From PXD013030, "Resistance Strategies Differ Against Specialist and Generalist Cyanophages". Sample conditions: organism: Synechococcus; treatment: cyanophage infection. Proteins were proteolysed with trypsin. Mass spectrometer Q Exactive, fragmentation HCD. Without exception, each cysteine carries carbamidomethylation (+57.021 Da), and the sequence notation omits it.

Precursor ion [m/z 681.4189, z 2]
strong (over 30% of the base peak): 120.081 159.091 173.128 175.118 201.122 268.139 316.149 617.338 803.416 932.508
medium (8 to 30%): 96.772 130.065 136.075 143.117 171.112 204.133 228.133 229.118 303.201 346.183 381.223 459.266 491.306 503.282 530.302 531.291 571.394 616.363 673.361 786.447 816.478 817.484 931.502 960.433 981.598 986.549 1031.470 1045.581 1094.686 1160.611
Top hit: (pyro)-QRLPALEAVLLR (fairly high)
Modifications: cyclisation to pyroglutamate on the N-terminus
Elemental formula: C62H108N18O16
Error: +3.1 ppm
Intensity explained: 16%
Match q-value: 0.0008
Stretches of unproven order: Q1-R2, P4-E7, A8-L11
Peak annotations:
175.118 y1
268.139 b2
381.223 b3
491.306 y9++
571.394 y5
981.598 y9
1094.686 y10